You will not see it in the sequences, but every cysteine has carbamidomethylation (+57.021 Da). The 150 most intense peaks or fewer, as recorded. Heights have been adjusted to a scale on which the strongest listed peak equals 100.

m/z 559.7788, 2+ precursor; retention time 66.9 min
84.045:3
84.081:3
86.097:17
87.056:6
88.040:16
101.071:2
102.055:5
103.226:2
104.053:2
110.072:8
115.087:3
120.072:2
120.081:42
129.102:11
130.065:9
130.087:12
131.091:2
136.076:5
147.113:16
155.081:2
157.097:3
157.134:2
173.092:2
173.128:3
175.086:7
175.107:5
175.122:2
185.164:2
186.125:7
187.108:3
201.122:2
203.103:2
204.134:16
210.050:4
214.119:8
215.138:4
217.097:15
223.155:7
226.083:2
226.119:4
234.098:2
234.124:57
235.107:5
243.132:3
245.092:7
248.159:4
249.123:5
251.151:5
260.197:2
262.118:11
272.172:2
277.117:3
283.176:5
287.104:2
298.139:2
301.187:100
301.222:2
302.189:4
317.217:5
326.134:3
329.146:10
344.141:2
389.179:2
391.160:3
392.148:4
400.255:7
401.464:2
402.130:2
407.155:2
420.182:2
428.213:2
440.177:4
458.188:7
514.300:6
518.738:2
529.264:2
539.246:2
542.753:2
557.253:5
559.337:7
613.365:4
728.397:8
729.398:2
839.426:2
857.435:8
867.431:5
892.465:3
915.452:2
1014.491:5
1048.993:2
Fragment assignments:
- 147.113: y1 +K
- 204.134: y2 +G
- 301.187: y3 +P
- 400.255: y4 +V
- 514.300: y5 +N
- 613.365: y6 +V
- 728.397: y7 +D
- 857.435: y8 +E
- 262.118: b2 +NF
- 391.160: b3 +E
- 129.102: y1-H2O
- 130.087: y1-NH3
- 186.125: y2-H2O
- 187.108: y2-NH3
- 283.176: y3-H2O
- 839.426: y8-H2O
- 245.092: b2-NH3
- 87.056: a1
- 234.124: a2
- 155.081: PG internal
- 214.119: VN internal
- 249.123: FE-CO internal
- 277.117: FE internal
- 329.146: DVN internal
- 392.148: FED internal
- 428.213: DVNV internal
- 458.188: EDVN internal
- 84.045: Imm-E-H2O
- 84.081: Imm-K-NH3
- 88.040: Imm-D
- 102.055: Imm-E
- 120.081: Imm-F
- 131.091: y1-NH3 M+1
- 302.189: y3 M+1
- 729.398: y7 M+1
Best hit: NFEDVNVPGK 0.99
Theoretical neutral mass: 1117.5404 Da | Share of listed intensity explained: 66% | Bond coverage: 8 of 9 | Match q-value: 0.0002 | Source protein: Thioredoxin domain-containing protein (erp-44.1, Q304D5) | Protein positions: 345-354 | Species: Caenorhabditis elegans | Neutral mass: 1117.543 Da

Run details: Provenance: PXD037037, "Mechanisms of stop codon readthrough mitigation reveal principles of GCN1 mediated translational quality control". The study covers Caenorhabditis elegans and Homo sapiens. The proteins were cleaved with trypsin. Acquired on Q Exactive HF with HCD.